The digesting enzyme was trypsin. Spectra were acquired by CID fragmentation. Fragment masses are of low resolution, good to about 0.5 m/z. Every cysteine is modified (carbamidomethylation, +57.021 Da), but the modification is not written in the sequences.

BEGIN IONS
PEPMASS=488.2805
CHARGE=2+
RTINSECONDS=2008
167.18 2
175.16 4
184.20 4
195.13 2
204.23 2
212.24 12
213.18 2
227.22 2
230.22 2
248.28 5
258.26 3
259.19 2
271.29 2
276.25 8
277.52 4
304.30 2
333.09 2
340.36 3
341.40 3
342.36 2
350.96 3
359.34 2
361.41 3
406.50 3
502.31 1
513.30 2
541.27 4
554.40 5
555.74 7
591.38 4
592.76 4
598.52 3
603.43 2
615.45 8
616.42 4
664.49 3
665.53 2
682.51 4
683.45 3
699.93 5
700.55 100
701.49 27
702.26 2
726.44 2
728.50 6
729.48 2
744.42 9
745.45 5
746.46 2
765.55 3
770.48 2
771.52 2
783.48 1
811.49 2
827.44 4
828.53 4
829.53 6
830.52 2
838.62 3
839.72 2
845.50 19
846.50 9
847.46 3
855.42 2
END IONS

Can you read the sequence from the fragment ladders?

The 2+ precursor ion, m/z 488.2805, has neutral mass 974.546 Da.

In the y series, reading runs from the C-terminus and begins at water plus a proton (19.018):
y? 361.41: +342.39 = perhaps R + W (order unknown)
y? 603.43: +242.02 = perhaps E + L/I, or K/Q + N (order unknown)
y? 700.55: +97.12 = P
Interval from the last y ion to the full peptide (MH+): 275.00 = perhaps C(+57.02) + D, or F + K/Q, or K/Q + M(+15.99) (order unknown)

b series | from N-terminus | start H+ (1.007):
b2 276.25: +275.24 = perhaps C(+57.02) + D, or F + K/Q, or K/Q + M(+15.99) (order unknown)
b4 502.31: +226.06 = perhaps E + P, or L/I + L/I (order unknown)
b5 615.45: +113.14 = L/I
b6 728.50: +113.05 = L/I
b7 829.53: +101.03 = T
Spacing between the final b ion and MH+ minus water: 128.01 = K/Q

b 502.31 plus y 603.43 differs from the neutral mass plus two protons by 129.18 = E

That gives (275.24 Da)PELLT(K/Q); these steps do not settle the rest. I and L are not distinguished.

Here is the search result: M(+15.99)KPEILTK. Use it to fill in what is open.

Gap 275.24 -> M(+15.99)K (275.130)
Calculated mass 974.547 Da; observed 974.546 Da.

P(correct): 99%
Fragment assignments: 230.22: y2-H2O, 258.26: b2-H2O, 276.25: b2, 361.41: y3, 502.31: b4, 603.43: y5, 615.45: b5, 616.42: b5 13C, 682.51: y6-H2O, 700.55: y6, 701.49: y6 13C, 728.50: b6, 729.48: b6 13C, 829.53: b7, 830.52: b7 13C